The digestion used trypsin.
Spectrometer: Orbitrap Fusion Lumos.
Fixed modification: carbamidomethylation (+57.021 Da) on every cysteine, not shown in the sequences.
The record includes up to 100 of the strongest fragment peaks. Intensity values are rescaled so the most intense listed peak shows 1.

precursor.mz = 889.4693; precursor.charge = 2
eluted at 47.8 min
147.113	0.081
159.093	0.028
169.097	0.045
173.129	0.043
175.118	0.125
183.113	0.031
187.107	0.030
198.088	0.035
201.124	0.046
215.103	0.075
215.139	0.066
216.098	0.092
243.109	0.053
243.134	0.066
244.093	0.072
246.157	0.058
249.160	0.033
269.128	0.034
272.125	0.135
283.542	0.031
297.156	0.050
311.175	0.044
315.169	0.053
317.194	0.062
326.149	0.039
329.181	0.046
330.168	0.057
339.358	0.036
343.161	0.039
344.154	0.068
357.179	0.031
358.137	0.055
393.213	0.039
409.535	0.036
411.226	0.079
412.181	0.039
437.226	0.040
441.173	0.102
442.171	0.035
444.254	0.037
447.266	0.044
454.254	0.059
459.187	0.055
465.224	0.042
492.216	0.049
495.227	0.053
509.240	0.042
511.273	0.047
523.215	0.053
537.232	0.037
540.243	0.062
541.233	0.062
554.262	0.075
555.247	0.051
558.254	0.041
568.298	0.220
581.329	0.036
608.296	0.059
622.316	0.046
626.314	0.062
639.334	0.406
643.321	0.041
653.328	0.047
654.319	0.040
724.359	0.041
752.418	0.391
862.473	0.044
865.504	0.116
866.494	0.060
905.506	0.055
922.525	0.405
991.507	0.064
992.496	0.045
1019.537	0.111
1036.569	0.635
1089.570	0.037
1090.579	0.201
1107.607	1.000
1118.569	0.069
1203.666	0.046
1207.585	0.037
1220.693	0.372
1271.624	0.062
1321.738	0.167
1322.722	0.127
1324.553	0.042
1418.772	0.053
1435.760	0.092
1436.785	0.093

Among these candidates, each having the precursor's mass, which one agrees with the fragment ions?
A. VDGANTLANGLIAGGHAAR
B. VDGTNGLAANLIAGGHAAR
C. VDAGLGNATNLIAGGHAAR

A (VDGANTLANGLIAGGHAAR). How many b and y ions does each candidate match? 18 for A, 11 for B and 12 for C.

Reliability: very strong, 99%
Ions assigned: 175.118: y1+, 187.107: a2+, 198.088: NT-H2O internal, 215.103: b2+, 215.139: TL internal, 216.098: NT internal, 243.109: GAN internal, 244.093: DGA internal, 246.157: y2+, 272.125: b3+, 311.175: NTL-H2O internal, 315.169: a4+, 317.194: y3+, 329.181: NTL internal, 343.161: b4+, 358.137: DGAN internal, 437.226: y4-NH3+, 454.254: y4+, 511.273: y5+, 540.243: b6-H2O+, 558.254: b6+, 568.298: y6+, 639.334: y7+, 653.328: b7-H2O+, 724.359: b8-H2O+, 752.418: y8+, 865.504: y9+, 905.506: y10-NH3+, 922.525: y10+, 1019.537: y11-NH3+, 1036.569: y11+, 1090.579: y12-NH3+, 1107.607: y12+, 1203.666: y13-NH3+, 1220.693: y13+, 1321.738: y14+